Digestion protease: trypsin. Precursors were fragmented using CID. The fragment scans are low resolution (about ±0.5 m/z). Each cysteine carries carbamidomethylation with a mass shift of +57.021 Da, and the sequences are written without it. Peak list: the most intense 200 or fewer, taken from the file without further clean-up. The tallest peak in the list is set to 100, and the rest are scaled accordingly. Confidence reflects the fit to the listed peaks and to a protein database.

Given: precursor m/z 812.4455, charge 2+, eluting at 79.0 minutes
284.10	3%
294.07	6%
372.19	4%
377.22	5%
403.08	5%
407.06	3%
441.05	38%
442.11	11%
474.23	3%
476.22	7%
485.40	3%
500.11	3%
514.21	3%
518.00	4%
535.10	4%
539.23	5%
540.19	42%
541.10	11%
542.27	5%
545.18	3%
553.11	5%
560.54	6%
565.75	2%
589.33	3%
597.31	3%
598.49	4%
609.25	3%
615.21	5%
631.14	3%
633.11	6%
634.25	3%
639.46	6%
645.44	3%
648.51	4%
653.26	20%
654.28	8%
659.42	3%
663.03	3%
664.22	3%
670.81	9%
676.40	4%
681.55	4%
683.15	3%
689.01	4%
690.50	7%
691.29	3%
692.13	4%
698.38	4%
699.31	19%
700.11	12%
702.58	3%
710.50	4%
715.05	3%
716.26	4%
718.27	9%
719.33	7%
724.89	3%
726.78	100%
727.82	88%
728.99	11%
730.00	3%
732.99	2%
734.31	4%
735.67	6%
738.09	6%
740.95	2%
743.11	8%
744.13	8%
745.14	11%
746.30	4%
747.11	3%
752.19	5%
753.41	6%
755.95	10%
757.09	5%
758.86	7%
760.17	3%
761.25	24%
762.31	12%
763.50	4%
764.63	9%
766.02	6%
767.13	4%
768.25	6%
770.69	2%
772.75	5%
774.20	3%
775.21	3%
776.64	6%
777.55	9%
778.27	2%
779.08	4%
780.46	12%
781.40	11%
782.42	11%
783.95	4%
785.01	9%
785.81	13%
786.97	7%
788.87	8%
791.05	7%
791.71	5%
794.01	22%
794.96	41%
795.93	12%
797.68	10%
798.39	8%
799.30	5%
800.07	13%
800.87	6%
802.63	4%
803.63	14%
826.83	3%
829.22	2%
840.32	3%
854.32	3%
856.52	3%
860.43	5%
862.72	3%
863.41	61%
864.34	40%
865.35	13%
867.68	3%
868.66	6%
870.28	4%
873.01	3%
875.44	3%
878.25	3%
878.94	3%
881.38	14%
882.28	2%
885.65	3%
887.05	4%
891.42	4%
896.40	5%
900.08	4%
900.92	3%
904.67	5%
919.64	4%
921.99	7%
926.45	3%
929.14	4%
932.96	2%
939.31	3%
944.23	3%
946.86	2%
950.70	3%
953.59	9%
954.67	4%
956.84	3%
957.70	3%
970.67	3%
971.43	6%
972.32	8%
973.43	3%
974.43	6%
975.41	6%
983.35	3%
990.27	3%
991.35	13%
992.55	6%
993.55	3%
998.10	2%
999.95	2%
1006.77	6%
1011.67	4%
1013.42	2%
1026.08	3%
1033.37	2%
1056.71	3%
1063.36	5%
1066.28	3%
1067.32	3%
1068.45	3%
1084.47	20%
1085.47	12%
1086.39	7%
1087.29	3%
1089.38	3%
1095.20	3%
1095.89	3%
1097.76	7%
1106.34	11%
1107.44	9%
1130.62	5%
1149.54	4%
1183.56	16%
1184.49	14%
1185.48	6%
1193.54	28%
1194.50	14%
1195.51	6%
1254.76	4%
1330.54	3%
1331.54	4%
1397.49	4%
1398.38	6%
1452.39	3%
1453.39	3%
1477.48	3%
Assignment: LLGFSDQPLLVM(ox)FK - near certain, 99%
Modified residues: oxidation on M12
Chemical formula: C77H122N16O20S
Monoisotopic mass: 1622.8742 Da
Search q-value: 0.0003
Stretches of unproven order: S5-D6, P8-L9, F13-K14
Annotated peaks:
- 284.10: b3+
- 294.07: y2+
- 441.05: y3+
- 442.11: y3+ isotope
- 540.19: y4+
- 541.10: y4+ isotope
- 615.21: b6-H2O+
- 653.26: y5+
- 654.28: y5+ isotope
- 670.81: y11++
- 699.31: y12++
- 755.95: y13++
- 761.25: b7+
- 762.31: b7+ isotope
- 803.63: precursor-H2O++
- 840.32: b8-H2O+
- 863.41: y7+
- 864.34: y7+ isotope
- 971.43: b9+
- 991.35: y8+
- 1084.47: b10+
- 1085.47: b10+ isotope
- 1183.56: b11+
- 1184.49: b11+ isotope
- 1193.54: y10+
- 1194.50: y10+ isotope
- 1330.54: b12+